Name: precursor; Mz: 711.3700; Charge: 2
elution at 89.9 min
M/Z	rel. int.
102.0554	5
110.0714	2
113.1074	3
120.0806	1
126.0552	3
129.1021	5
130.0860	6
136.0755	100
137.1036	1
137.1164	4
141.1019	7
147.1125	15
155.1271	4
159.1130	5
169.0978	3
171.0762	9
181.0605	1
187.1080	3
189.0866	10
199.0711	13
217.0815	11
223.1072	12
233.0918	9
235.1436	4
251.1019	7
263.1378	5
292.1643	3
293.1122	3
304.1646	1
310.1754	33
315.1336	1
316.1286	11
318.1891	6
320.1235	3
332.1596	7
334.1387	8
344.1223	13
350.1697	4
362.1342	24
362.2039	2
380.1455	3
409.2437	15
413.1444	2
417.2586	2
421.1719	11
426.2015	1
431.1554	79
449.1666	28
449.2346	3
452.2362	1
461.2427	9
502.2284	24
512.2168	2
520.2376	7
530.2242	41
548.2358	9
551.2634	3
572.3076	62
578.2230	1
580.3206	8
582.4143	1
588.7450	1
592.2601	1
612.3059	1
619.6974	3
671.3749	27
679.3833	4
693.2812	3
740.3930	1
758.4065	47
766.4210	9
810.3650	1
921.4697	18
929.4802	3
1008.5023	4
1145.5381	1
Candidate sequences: {"RKESYSVYVYK": 0.85}
Mods: none
Elemental formula: C66H100N16O19
Calculated mass: 1420.7351 Da
Residues the ladder does not order: R1-E3
Peaks accounted for: y1 at 147.1125 | y2 at 310.1754 | y3 at 409.2437 | y4 at 572.3076 | y5 at 671.3749 | y6 at 758.4065 | y7 at 921.4697 | y7++ at 461.2427 | y8 at 1008.5023 | y1-H2O at 129.1021 | y1-NH3 at 130.0860 | y2-H2O at 292.1643 | y6-H2O at 740.3930 | y7-H2O++ at 452.2362 | internal SV-CO at 159.1130 | internal SV-H2O at 169.0978 | internal SV at 187.1080 | internal ES-CO at 189.0866 | internal ES-H2O at 199.0711 | internal ES at 217.0815 | internal SY-CO at 223.1072 | internal SY-H2O at 233.0918 | internal VY-CO at 235.1436 | internal SY at 251.1019 | internal VY at 263.1378 | internal YSV-H2O at 332.1596 | internal YSV at 350.1697 | internal ESY-H2O at 362.1342 | internal VYV at 362.2039 | internal ESY at 380.1455 | internal YVY at 426.2015 | imm. E at 102.0554 | imm. Y at 136.0755

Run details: organism=Homo sapiens. Fragmentation mode: HCD.